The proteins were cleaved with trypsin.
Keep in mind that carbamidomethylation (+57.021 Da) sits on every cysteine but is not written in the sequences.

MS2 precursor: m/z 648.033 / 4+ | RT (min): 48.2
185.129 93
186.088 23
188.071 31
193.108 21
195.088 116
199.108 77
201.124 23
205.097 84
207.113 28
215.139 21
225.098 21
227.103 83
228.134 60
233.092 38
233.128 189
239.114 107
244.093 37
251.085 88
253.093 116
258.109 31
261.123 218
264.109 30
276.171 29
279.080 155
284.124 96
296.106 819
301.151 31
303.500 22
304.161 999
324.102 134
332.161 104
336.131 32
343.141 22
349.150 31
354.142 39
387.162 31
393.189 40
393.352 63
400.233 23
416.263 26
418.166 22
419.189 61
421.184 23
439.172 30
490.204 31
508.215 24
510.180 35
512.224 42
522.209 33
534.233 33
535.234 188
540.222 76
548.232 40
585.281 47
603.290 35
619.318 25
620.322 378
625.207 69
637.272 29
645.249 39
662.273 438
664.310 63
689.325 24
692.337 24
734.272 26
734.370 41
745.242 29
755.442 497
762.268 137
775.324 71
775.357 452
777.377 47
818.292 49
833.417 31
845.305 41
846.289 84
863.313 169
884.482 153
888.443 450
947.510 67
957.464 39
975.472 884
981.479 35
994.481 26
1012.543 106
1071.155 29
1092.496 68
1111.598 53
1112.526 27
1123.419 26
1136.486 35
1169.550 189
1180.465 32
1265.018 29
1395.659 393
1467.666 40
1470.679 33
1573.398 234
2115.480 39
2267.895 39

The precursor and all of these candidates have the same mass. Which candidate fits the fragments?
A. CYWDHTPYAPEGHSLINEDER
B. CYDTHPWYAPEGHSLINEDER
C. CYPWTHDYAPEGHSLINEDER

Choice A, CYWDHTPYAPEGHSLINEDER.

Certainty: 99%
Annotated peaks:
195.088,int(GH)
199.108,int(TP)
201.124,int(SL)
225.098,int(HS)
227.103,int(PE)
228.134,int(IN)
233.128,int(PY-CO)
239.114,int(HT)
244.093,int(NE)
253.093,int(DH)
261.123,int(PY)
284.124,int(PEG)
296.106,a2
304.161,y2
324.102,b2
332.161,int(PYA)
336.131,int(DHT-H2O)
354.142,int(DHT)
419.189,y3
421.184,int(PEGH)
439.172,int(WDH)
508.215,int(PEGHS)
510.180,b3
540.222,int(WDHT)
548.232,y4
585.281,y10^2
625.207,b4
645.249,y5-NH3
662.273,y5
689.325,y12-H2O^2
734.272,a5
762.268,b5
775.357,y6
845.305,b6-H2O
863.313,b6
888.443,y7
957.464,y8-H2O
975.472,y8
1112.526,y9
1123.419,b8
1169.550,y10
1395.659,y12